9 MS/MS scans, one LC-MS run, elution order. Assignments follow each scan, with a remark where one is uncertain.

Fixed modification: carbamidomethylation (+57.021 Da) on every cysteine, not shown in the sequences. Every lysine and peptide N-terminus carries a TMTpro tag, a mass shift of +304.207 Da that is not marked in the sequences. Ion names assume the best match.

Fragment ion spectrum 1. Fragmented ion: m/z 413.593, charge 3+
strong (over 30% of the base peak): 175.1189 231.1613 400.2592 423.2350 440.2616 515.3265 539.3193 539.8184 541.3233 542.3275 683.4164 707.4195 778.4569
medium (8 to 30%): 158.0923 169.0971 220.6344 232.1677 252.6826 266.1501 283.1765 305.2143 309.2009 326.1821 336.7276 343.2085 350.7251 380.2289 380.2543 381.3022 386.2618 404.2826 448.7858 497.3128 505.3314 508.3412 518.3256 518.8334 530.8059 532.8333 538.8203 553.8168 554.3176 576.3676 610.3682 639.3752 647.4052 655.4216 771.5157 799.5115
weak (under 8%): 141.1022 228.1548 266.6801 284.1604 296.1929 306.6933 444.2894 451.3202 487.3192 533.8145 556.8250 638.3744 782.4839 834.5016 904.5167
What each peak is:
175.1189 y(1)
343.2085 y(3)
440.2616 y(4)
220.6344 y(4)++
610.3682 y(6)
707.4195 y(7)
778.4569 y(8)
231.1613 b(1)++
266.6801 b(2)++
350.7251 b(4)++
799.5115 b(5)
400.2592 b(5)++
448.7858 b(6)++
497.3128 b(7)++
532.8333 b(8)++
158.0923 y(1)-NH3
326.1821 y(3)-NH3
423.2350 y(4)-NH3
515.3265 b(2)-NH3
306.6933 b(3)-NH3++
683.4164 b(4)-NH3
782.4839 b(5)-NH3
771.5157 a(5)
141.1022 int. AP-CO
169.0971 int. AP
266.1501 int. PPA
305.2143 tag ion
Sequence: RAPAVPPAR - 99%
Modifications: only the fixed ones
Formula: C49[13C]7H96N16[15N]2O13
Intensity explained: 55%
Precursor neutral mass: 1237.757 Da

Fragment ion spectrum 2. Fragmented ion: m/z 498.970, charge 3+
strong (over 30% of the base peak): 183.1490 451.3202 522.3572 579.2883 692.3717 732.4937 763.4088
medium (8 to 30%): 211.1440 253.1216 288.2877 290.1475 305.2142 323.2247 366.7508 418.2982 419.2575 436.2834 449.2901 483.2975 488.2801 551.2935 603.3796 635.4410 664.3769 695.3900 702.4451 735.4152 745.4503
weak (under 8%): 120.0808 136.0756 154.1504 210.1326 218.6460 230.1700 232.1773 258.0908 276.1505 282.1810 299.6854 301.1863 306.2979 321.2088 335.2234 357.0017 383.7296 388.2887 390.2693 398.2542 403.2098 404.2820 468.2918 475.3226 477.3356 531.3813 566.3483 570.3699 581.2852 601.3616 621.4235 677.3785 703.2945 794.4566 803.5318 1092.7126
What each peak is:
451.3202 y(1)
522.3572 y(2)
635.4410 y(3)
732.4937 y(4)
366.7508 y(4)++
803.5318 y(5)
419.2575 b(1)
579.2883 b(2)
692.3717 b(3)
763.4088 b(4)
551.2935 a(2)
664.3769 a(3)
735.4152 a(4)
183.1490 int. PL-CO
211.1440 int. PL
282.1810 int. LAP
305.2142 tag ion
Sequence: NCLAPLAK - 99%
Modifications: only the fixed ones
Formula: C54[13C]14H117N13[15N]4O17S
Intensity explained: 66%
Precursor neutral mass: 1493.888 Da

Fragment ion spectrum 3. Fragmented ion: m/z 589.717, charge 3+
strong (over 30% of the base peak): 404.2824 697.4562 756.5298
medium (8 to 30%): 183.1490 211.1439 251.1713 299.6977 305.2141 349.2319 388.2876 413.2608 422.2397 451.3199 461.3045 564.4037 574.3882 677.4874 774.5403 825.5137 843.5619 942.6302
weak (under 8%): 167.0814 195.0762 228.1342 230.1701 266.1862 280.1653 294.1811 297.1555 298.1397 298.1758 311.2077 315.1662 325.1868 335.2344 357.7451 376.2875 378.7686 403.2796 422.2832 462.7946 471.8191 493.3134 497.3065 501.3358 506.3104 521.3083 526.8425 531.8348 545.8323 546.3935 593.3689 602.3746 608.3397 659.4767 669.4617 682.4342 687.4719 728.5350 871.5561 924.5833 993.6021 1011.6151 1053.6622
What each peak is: nothing assigned
Sequence: no peptide assigned
Precursor neutral mass: 1766.129 Da

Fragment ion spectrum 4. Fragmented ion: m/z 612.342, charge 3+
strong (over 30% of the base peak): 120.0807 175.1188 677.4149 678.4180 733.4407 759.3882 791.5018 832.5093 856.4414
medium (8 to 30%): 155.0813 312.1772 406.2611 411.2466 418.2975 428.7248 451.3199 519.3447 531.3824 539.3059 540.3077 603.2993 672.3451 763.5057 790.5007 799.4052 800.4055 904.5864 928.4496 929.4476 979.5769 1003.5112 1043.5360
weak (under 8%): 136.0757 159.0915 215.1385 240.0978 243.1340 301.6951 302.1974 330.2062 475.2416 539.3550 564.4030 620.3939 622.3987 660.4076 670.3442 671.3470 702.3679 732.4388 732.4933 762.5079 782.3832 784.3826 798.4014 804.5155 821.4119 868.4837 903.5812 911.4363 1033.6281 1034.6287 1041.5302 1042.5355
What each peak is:
175.1188 y(1)
312.1772 y(2)
475.2416 y(3)
603.2993 y(4)
702.3679 y(5)
759.3882 y(6)
856.4414 y(7)
428.7248 y(7)++
1003.5112 y(8)
418.2975 b(1)
531.3824 b(2)
733.4407 b(4)
832.5093 b(5)
979.5769 b(6)
804.5155 a(5)
155.0813 int. PG
120.0807 F immonium
136.0757 Y immonium
Sequence: LLSDVFPGVQYHR - 99%
Modifications: only the fixed ones
Formula: C79[13C]7H132N20[15N]2O22
Intensity explained: 50%
Precursor neutral mass: 1834.004 Da

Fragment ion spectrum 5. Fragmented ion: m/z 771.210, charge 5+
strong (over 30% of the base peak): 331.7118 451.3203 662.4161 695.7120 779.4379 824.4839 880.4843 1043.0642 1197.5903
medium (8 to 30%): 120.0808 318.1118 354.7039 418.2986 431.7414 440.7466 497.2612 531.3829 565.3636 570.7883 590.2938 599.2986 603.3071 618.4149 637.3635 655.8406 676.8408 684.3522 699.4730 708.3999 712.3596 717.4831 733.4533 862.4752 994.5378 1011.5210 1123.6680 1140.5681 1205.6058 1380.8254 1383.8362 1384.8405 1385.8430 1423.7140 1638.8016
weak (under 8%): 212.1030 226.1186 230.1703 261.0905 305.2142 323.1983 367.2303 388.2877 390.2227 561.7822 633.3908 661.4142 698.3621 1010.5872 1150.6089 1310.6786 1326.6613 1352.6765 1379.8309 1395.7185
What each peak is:
451.3203 y(1)
565.3636 y(2)
662.4161 y(3)
331.7118 y(3)++
733.4533 y(4)
367.2303 y(4)++
994.5378 y(16)++
1043.0642 y(17)++
695.7120 y(17)+++
1150.6089 y(20)++
637.3635 b(3)
708.3999 b(4)
779.4379 b(5)
880.4843 b(6)
1011.5210 b(7)
1140.5681 b(8)
1197.5903 b(9)
1310.6786 b(10)
323.1983 y(3)-NH3++
862.4752 b(6)-H2O
212.1030 int. PN
226.1186 int. APG
261.0905 int. ME
318.1118 int. MEG
120.0808 F immonium
305.2142 tag ion
Sequence: FGQAATMEGIGAIGGTPPAFNRPAPGAEFAPNK picked at isotope +1 - 90%
Modifications: only the fixed ones
Formula: C161[13C]14H270N42[15N]4O49S
Intensity explained: 56%
Precursor neutral mass: 3851.014 Da (M+1 peak)

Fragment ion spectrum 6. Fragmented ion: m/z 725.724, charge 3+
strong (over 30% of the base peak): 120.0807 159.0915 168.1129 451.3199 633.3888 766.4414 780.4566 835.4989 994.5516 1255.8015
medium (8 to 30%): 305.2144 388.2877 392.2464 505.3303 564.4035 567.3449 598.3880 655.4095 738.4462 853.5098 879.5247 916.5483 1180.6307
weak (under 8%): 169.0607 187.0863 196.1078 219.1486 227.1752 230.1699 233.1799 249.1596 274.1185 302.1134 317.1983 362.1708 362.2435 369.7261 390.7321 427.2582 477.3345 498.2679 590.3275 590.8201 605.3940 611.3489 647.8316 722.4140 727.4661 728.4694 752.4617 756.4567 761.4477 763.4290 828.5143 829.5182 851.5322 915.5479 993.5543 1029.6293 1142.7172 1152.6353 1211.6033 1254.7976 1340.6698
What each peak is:
451.3199 y(1)
598.3880 y(2)
655.4095 y(3)
738.4462 y(4)
369.7261 y(4)++
835.4989 y(5)
498.2679 y(6)++
392.2464 b(1)
505.3303 b(2)
633.3888 b(3)
780.4566 b(4)
879.5247 b(5)
994.5516 b(6)
1180.6307 b(7)
1340.6698 b(8)
763.4290 b(4)-NH3
477.3345 a(2)
605.3940 a(3)
752.4617 a(4)
851.5322 a(5)
1152.6353 a(7)
274.1185 int. DW-CO
302.1134 int. DW
362.1708 int. FVD
120.0807 F immonium
159.0915 W immonium
305.2144 tag ion
Sequence: SIQFVDWCPT[Dehydrated]GFK - 90%
Modifications: dehydration on T10
Formula: C90[13C]14H153N19[15N]4O25S
Intensity explained: 62%
Precursor neutral mass: 2174.150 Da

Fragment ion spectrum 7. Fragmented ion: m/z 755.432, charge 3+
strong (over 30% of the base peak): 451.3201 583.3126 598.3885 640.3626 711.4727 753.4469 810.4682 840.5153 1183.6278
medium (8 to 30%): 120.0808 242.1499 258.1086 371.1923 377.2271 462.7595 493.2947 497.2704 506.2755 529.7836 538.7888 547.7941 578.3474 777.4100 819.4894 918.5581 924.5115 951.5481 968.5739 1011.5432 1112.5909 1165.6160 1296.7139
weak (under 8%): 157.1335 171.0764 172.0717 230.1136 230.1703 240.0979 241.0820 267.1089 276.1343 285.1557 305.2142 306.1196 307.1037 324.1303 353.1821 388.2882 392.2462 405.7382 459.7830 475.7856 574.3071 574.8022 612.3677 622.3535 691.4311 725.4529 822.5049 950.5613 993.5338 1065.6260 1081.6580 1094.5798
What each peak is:
451.3201 y(1)
598.3885 y(2)
711.4727 y(3)
840.5153 y(4)
968.5739 y(5)
1081.6580 y(6)
392.2462 b(1)
493.2947 b(2)
640.3626 b(3)
753.4469 b(4)
810.4682 b(5)
924.5115 b(6)
1011.5432 b(7)
1112.5909 b(8)
1183.6278 b(9)
1296.7139 b(10)
822.5049 y(4)-H2O
950.5613 y(5)-H2O
951.5481 y(5)-NH3
475.7856 y(5)-H2O++
622.3535 b(3)-H2O
993.5338 b(7)-H2O
1094.5798 b(8)-H2O
1165.6160 b(9)-H2O
612.3677 a(3)
725.4529 a(4)
172.0717 int. GN
230.1136 int. QE-CO
240.0979 int. QE-H2O
242.1499 int. IQ
258.1086 int. QE
285.1557 int. IGN
353.1821 int. IQE-H2O
371.1923 int. IQE
120.0808 F immonium
305.2142 tag ion
Sequence: STFIGNSTAIQELFK - 99%
Modifications: only the fixed ones
Formula: C91[13C]14H168N20[15N]4O30
Intensity explained: 74%
Precursor neutral mass: 2263.274 Da

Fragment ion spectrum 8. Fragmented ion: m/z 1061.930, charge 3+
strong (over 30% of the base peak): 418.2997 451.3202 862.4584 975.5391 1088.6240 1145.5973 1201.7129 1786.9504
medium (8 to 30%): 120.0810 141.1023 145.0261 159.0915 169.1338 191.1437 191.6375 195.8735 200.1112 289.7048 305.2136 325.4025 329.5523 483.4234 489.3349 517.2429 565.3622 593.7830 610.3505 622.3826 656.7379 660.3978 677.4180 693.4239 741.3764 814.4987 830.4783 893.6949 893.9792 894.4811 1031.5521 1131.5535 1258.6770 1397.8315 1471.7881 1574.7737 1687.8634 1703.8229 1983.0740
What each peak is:
451.3202 y(1)
565.3622 y(2)
622.3826 y(3)
693.4239 y(4)
830.4783 y(5)
1031.5521 y(8)
1145.5973 y(9)
1258.6770 y(10)
1471.7881 y(12)
1786.9504 y(15)
893.9792 y(15)++
1983.0740 y(17)
418.2997 b(1)
489.3349 b(2)
660.3978 b(4)
862.4584 b(6)
975.5391 b(7)
1088.6240 b(8)
1201.7129 b(9)
1397.8315 b(11)
120.0810 F immonium
305.2136 tag ion
894.4811 y(15)++ isotope
Sequence: LAGNSDLILPVPAFNVINGGSHAGNK - 99%
Modifications: only the fixed ones
Formula: C130[13C]14H233N35[15N]4O41
Intensity explained: 69%
Precursor neutral mass: 3182.768 Da

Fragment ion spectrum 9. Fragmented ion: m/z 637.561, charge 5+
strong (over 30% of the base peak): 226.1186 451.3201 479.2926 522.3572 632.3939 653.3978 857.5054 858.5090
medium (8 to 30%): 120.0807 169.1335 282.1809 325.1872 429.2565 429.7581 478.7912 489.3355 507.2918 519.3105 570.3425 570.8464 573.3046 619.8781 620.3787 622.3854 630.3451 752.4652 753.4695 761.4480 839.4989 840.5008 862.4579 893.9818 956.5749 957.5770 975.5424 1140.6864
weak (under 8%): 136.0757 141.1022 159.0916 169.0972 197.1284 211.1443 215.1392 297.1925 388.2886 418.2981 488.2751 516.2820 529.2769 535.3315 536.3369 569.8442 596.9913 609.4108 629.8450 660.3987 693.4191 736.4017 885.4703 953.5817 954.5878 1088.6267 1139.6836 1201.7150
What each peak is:
451.3201 y(1)
622.3854 y(3)
693.4191 y(4)
516.2820 y(8)++
573.3046 y(9)++
629.8450 y(10)++
736.4017 y(12)++
893.9818 y(15)++
418.2981 b(1)
489.3355 b(2)
660.3987 b(4)
862.4579 b(6)
975.5424 b(7)
1088.6267 b(8)
1201.7150 b(9)
885.4703 y(15)-NH3++
529.2769 int. PAFNV
120.0807 F immonium
Sequence: LAGNSDLILPVPAFNVINGGSHAGNK - 99%
Modifications: only the fixed ones
Formula: C130[13C]14H233N35[15N]4O41
Intensity explained: 23%
Precursor neutral mass: 3182.769 Da

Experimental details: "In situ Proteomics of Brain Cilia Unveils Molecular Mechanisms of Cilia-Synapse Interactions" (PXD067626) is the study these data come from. Material from Mus musculus was analysed. Sample conditions: extract: streptavidin-enriched biotinylated proteins; fraction: fraction 10. Cleaved with trypsin. Fragmented by HCD.